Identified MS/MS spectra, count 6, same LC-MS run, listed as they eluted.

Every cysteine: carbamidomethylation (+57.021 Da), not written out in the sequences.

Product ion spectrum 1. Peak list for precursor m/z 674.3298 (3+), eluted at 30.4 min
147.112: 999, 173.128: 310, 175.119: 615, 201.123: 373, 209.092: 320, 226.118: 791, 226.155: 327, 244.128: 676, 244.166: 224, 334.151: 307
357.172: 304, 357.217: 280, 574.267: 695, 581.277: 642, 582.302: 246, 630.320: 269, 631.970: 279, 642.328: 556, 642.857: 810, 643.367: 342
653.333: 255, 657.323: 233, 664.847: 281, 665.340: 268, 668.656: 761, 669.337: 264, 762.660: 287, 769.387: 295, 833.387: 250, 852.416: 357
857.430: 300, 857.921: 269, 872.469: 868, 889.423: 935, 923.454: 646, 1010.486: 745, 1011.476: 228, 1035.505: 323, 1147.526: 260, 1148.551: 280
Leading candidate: DKLEM[Oxidation]QLHSAQEYERK
Chance of being right: 90%
Error: -0.4 ppm
Neutral mass: 2019.968 Da
Fragment matches:
ion	m/z
y1	147.112
b2-H2O	226.118
b2	244.128
p-NH3^3+	668.656
y6	852.416
y14-CH4SO^2+	857.430
y14^2+	889.423
y7	923.454
y8	1010.486

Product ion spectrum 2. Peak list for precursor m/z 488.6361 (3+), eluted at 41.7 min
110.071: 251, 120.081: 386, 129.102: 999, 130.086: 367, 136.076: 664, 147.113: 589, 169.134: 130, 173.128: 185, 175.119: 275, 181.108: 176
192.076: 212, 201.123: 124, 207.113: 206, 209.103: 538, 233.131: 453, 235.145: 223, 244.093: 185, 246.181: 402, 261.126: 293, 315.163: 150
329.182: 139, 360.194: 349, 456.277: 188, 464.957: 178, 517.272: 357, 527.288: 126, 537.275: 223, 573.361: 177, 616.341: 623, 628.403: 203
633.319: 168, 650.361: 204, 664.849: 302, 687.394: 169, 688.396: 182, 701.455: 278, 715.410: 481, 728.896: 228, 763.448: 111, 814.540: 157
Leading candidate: AHSIQIIKVEVVK
Chance of being right: 99%
Error: -0.5 ppm
Protein: 60S ribosomal protein L18a (100117500, A0A7M7H862)
Position in protein: 121-133
Neutral mass: 1462.886 Da
Fragment matches:
ion	m/z
immonium H	110.071
y1-H2O	129.102
y1-NH3	130.086
y1	147.113
y3^2+	173.128
a2	181.108
b2	209.103
y2	246.181
internal-SIQ	329.182
y4-H2O	456.277
y12^3+	464.957
b5	537.275
y5	573.361
y11^2+	628.403
b6	650.361
y6	701.455
b7	763.448
y7	814.540

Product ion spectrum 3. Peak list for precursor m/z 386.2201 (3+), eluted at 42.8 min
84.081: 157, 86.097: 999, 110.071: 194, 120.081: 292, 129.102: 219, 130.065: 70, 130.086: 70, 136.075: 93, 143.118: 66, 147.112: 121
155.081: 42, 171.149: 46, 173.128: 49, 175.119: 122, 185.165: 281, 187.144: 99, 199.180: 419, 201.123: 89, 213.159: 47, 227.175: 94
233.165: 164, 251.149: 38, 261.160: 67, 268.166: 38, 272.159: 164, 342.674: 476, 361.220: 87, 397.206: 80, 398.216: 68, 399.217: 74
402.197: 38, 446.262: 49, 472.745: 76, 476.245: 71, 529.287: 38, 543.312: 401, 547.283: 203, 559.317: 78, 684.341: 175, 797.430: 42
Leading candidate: VIFIHADVSR
Chance of being right: 99%
Error: -1.4 ppm
Protein: Uncharacterized protein (100121968, A0A7M7H4F3)
Position in protein: 99-108
Neutral mass: 1155.638 Da
Fragment matches:
ion	m/z
immonium L/I	86.097
immonium H	110.071
immonium F	120.081
y1	175.119
a2	185.165
b2	213.159
internal-IF-CO	233.165
internal-IH	251.149
internal-IF	261.160
y6^2+	342.674
y3	361.220
internal-FIH	398.216
y7^2+	399.217
y8^2+	472.745
y4	476.245
y9^2+	529.287
y5	547.283
y6	684.341
y7	797.430

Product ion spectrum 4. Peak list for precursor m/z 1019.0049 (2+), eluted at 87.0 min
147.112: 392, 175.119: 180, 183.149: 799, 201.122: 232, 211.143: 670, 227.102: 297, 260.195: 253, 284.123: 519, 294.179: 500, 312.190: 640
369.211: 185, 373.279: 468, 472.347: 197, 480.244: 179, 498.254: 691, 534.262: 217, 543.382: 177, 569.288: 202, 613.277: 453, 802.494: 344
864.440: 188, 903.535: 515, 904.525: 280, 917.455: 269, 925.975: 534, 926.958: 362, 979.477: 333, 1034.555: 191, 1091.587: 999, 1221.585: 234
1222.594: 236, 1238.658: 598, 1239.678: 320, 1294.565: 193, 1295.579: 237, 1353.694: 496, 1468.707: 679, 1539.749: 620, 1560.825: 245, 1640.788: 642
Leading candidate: GEPLTADDFGMTGAMAVLLK
Chance of being right: 99%
Error: -0.3 ppm
Neutral mass: 2035.995 Da
Fragment matches:
ion	m/z
y1	147.112
internal-PL-CO	183.149
internal-PL	211.143
internal-EP	227.102
y2	260.195
b3	284.123
internal-PLT-H2O	294.179
internal-PLT	312.190
y3	373.279
y4	472.347
b5-H2O	480.244
b5	498.254
y5	543.382
b6	569.288
internal-PLTADD	613.277
y9	903.535
y18-NH3^2+	917.455
y18^2+	925.975
y10	1034.555
y11	1091.587
y12	1238.658
y13	1353.694
y14	1468.707
y15	1539.749
y16	1640.788

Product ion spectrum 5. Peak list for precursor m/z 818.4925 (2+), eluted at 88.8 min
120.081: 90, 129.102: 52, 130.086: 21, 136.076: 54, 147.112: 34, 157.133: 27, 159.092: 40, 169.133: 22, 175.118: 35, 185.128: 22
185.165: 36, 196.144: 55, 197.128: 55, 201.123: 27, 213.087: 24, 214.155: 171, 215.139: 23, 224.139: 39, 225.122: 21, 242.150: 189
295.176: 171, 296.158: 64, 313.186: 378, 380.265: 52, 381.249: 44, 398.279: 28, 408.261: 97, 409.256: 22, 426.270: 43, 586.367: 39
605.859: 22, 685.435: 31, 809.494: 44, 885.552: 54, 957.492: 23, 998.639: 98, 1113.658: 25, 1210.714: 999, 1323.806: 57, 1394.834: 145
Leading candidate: QIAIPDLSLVLQLGR
Chance of being right: 99%
Error: -0.9 ppm
Protein: Tyrosinase copper-binding domain-containing protein (100116823, A0A7M6UVN2)
Position in protein: 61-75
Neutral mass: 1634.970 Da
Fragment matches:
ion	m/z
internal-IA-CO	157.133
y1	175.118
internal-IA	185.128
internal-LS	201.123
internal-PD	213.087
a2	214.155
b2-H2O	224.139
b2-NH3	225.122
b2	242.150
b3-H2O	295.176
b3-NH3	296.158
b3	313.186
a4	398.279
b4-H2O	408.261
b4	426.270
y5	586.367
y11^2+	605.859
y6	685.435
p-H2O^2+	809.494
y8	885.552
y9	998.639
y10	1113.658
y11	1210.714
y12	1323.806
y13	1394.834

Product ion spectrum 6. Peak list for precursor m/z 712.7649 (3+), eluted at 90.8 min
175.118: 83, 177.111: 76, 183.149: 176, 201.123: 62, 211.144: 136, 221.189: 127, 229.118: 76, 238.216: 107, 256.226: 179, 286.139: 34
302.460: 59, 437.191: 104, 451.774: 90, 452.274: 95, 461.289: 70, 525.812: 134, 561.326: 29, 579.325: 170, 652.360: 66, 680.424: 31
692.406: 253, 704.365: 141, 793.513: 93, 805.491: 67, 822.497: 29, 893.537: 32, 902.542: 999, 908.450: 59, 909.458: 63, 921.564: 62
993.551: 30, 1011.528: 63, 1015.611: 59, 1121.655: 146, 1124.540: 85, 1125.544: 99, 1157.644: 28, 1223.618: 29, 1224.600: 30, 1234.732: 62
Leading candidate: IDLKPILQEAIPILGSFLR
Chance of being right: 99%
Error: +0.5 ppm
Protein: TATA-binding protein interacting (TIP20) domain-containing protein (A0A7M7G789)
Position in protein: 643-661
Neutral mass: 2135.273 Da
Fragment matches:
ion	m/z
y1	175.118
internal-PI-CO	183.149
a2	201.123
internal-PI	211.144
b2	229.118
y8^2+	451.774
y8^2+ isotope	452.274
b8^2+	461.289
b9^2+	525.812
b10^2+	561.326
y5	579.325
internal-PILQEA	652.360
b6	680.424
y6	692.406
b7	793.513
y7	805.491
y8	902.542
b8	921.564
y9	1015.611
b10	1121.655
b11	1234.732

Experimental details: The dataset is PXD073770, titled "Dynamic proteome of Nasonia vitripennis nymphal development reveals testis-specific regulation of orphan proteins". The analysed material came from Nasonia vitripennis. Digestion protease: trypsin. Which instrument? Q Exactive HF.